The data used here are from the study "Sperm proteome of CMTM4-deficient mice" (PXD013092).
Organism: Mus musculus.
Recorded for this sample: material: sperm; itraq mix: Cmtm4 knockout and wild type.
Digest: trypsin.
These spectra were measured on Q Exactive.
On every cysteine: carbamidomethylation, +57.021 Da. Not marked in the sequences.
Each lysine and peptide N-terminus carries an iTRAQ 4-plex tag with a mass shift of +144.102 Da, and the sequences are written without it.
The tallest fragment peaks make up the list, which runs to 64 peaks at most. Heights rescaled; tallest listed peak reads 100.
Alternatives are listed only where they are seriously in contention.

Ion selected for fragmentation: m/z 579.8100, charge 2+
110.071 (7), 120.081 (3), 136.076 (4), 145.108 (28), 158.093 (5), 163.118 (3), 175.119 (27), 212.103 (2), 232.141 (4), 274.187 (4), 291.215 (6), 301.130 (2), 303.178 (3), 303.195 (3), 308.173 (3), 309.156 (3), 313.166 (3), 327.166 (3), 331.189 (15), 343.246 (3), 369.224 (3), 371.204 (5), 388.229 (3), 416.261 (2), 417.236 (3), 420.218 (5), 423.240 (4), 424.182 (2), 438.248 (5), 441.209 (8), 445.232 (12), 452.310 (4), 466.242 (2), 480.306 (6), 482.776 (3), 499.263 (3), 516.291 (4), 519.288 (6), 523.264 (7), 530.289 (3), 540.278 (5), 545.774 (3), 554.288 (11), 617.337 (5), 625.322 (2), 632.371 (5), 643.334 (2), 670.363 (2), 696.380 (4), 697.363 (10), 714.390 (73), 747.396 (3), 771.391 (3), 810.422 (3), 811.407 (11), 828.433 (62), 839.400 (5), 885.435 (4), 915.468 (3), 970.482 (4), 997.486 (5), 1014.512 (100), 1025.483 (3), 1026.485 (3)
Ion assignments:
175.119  y1+ +R
274.187  y2+ +V
388.229  y3+ +N
516.291  y4+ +Q
617.337  y5+ +T
714.390  y6+ +P
828.433  y7+ +N
331.189  b1+ +W
445.232  b2+ +N
643.334  b4+ +PT
771.391  b5+ +Q
885.435  b6+ +N
158.093  y1-NH3+
371.204  y3-NH3+
499.263  y4-NH3+
696.380  y6-H2O+
697.363  y6-NH3+
810.422  y7-H2O+
811.407  y7-NH3+
625.322  b4-H2O+
303.195  a1+
417.236  a2+
212.103  NP internal
309.156  PTQ-H2O internal
327.166  PTQ internal
441.209  NPTQ internal
540.278  PTQNV internal
145.108  whole tag
Candidate: WNPTQNVR [very strong]
PTMs: only the fixed ones
Error: -0.8 ppm
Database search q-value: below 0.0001
Residues the ladder does not order: none